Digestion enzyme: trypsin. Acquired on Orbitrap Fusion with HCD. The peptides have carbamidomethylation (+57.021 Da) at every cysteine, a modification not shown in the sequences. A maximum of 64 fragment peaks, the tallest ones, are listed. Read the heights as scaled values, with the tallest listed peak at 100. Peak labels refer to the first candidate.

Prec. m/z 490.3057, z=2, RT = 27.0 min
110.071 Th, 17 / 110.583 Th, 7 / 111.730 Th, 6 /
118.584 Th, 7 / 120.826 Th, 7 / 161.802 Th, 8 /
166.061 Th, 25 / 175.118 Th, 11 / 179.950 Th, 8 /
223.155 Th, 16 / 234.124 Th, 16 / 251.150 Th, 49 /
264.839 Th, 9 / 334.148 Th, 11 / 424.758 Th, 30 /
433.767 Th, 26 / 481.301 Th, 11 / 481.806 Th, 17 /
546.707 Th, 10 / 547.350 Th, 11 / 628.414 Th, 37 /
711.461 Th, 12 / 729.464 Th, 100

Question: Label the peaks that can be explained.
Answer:
  175.118 y1
  628.414 y5
  729.464 y6
  433.767 y7^2
  251.150 b2
  711.461 y6-18
  424.758 y7-18^2
  223.155 a2
  481.301 precursor-18^2
  110.071 imm. H

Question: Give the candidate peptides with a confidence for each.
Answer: LHTLQVIR
ID confidence: almost certain, 99%

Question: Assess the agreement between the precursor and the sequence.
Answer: Computed m/z 490.3060, giving -0.6 ppm error.

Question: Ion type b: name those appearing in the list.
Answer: b2.

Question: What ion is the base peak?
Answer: Ion y6 is the peak at m/z 729.464: the last 6 residues (TLQVIR), charge 1+.

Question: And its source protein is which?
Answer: Histidine--tRNA ligase (hisS, A0A0D8FTV4), residues 22 to 29.